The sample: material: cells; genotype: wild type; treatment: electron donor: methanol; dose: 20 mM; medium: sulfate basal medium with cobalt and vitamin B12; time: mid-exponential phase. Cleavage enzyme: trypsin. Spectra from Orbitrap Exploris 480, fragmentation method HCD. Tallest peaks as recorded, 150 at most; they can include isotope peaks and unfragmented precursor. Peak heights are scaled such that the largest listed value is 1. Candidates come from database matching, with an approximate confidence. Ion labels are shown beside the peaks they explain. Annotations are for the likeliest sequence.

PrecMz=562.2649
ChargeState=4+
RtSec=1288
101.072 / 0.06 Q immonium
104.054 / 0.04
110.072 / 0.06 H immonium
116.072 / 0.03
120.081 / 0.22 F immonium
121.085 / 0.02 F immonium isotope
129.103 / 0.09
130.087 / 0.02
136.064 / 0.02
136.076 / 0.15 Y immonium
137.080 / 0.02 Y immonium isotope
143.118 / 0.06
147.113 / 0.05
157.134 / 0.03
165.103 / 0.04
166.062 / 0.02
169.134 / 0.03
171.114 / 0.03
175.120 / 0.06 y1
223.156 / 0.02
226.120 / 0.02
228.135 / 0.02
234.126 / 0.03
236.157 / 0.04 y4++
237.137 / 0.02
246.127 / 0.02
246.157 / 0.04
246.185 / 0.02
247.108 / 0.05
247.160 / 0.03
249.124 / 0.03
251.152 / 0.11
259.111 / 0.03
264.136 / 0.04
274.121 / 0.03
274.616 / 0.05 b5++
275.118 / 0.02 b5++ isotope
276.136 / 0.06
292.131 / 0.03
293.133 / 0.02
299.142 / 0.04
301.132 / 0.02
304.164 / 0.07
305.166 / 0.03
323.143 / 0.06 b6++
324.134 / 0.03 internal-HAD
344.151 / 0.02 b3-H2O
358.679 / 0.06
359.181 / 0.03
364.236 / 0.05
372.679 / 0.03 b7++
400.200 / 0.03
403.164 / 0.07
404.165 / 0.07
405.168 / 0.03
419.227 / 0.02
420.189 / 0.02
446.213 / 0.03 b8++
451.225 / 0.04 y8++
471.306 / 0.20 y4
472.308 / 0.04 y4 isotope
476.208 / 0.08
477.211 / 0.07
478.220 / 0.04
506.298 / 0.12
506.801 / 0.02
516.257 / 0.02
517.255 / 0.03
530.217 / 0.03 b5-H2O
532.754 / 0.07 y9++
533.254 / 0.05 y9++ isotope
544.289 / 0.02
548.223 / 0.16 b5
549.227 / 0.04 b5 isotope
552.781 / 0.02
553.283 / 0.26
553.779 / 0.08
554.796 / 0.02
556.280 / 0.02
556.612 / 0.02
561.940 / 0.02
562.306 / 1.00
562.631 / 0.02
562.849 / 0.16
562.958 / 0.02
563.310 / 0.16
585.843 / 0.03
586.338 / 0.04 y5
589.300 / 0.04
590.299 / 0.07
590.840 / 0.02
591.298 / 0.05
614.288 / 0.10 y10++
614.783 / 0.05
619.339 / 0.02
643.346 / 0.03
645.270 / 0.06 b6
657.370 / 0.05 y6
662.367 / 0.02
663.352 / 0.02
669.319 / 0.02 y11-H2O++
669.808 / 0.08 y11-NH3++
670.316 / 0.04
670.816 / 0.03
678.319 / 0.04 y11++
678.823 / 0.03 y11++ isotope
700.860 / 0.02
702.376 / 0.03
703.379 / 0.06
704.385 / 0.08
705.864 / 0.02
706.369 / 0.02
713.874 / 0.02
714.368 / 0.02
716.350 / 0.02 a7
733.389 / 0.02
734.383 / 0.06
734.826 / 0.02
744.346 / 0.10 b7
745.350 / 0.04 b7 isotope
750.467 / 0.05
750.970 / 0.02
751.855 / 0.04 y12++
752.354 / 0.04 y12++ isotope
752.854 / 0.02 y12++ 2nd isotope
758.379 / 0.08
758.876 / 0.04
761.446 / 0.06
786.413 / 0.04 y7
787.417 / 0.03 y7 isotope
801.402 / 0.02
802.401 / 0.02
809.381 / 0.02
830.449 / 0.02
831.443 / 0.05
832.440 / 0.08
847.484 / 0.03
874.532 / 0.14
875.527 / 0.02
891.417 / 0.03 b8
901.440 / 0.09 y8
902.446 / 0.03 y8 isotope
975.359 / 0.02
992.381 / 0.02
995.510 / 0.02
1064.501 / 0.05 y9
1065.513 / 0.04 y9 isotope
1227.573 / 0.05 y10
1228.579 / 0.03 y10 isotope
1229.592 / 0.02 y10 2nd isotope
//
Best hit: SHHADPVFQYYDEADPAKR
P(correct): 0.99
Next best: none
Theoretical neutral mass: 2245.0188 Da; Error: +5.2 ppm; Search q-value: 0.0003; From protein: Threonine synthase (thrC, A0A4P6I2E1); Peptide ends: one end was not made by the enzyme; Order not fixed by the main ion series: S1-D5, P16-K18